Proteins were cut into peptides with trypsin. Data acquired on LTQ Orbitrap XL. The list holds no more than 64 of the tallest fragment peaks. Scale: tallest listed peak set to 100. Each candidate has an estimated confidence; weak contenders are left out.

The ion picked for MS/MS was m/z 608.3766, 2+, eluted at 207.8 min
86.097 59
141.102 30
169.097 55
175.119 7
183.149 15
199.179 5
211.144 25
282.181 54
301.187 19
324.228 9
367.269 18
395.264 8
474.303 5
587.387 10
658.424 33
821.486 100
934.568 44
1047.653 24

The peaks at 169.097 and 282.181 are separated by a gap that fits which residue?
Observed difference: 113.084. Matching residue: leucine or isoleucine (L/I). Residue mass: 113.084.

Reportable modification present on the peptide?
No, there is none to report.

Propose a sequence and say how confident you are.
APLIYALSVIR - very strong, 99%

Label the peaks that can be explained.
ion	m/z
y7	821.49
imm(L/I)	86.10
b2	169.10
b3	282.18
y8	934.57
y6	658.42
a2	141.10
internal PL	211.14
y9	1047.65
a4	367.27
internal PL-CO	183.15
y5	587.39
internal PLI	324.23
b4	395.26
y1	175.12
y4	474.30

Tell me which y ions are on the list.
y1, y4, y5, y6, y7, y8 and y9.